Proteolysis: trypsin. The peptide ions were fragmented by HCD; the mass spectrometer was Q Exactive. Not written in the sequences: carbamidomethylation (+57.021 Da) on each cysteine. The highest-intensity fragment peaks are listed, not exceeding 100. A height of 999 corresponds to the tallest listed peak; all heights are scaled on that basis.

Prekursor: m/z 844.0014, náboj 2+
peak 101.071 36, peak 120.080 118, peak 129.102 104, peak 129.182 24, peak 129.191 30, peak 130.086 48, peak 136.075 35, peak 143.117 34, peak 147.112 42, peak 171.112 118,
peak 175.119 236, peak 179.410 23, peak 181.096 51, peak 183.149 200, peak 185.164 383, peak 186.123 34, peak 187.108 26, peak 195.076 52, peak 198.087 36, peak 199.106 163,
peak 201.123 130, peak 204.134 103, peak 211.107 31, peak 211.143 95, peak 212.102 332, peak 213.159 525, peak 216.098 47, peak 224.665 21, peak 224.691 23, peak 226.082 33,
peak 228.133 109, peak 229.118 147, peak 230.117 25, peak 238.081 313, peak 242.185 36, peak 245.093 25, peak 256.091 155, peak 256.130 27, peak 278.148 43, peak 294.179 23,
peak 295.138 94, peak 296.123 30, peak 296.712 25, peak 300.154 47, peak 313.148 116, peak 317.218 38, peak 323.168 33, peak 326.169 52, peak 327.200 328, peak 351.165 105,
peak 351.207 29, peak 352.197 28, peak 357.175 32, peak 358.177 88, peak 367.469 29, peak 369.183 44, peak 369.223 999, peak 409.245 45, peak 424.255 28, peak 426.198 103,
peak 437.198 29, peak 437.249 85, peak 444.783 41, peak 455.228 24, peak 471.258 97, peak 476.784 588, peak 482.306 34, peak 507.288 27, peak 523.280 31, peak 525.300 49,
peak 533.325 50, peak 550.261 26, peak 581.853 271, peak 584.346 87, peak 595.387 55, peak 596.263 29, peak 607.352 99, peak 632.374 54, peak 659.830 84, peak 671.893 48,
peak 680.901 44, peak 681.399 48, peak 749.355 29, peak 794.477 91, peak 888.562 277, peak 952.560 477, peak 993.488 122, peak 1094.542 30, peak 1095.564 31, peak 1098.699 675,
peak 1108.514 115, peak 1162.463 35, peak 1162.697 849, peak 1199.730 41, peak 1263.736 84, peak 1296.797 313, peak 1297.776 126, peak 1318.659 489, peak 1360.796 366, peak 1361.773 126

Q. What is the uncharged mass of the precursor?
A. 1685.988 Da, from (m/z − 1.00728) × 2.

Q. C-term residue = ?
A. Arginine, R.

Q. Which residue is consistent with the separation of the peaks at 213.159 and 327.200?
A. Gap 114.041: asparagine (N), residue mass 114.043.

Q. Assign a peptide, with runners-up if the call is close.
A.
- VLNPTPLPM(ox)ILIPPR: 99%

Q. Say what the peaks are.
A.
171.112 → int. PT-CO
175.119 → y1
181.096 → int. PT-H2O
183.149 → int. PL-CO
185.164 → a2
199.106 → int. PT
211.143 → int. PL
212.102 → int. NP
213.159 → b2
228.133 → int. LN
245.093 → int. PM(ox)
295.138 → int. NPT-H2O
313.148 → int. NPT
327.200 → b3
352.197 → y3-NH3
358.177 → int. LPM(ox)
369.223 → y3
409.245 → int. PTPL
424.255 → b4
444.783 → y8-CH4SO++
455.228 → int. PLPM(ox)
471.258 → int. LPM(ox)I
476.784 → y8++
482.306 → y4
507.288 → b5-H2O
525.300 → b5
533.325 → y9++
581.853 → y10++
584.346 → int. PM(ox)ILI
595.387 → y5
632.374 → y11++
671.893 → y12-H2O++
680.901 → y12++
681.399 → int. PLPM(ox)IL
888.562 → y8-CH4SO
952.560 → y8
1098.699 → y10-CH4SO
1162.697 → y10
1263.736 → y11
1296.797 → y12-CH4SO
1360.796 → y12

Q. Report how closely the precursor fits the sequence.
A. That is an error of -1.2 ppm, since the calculated m/z is 844.0024.

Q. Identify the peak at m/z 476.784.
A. That's y8++ at m/z 476.784, in other words the last 8 residues (PMILIPPR), charge 2+.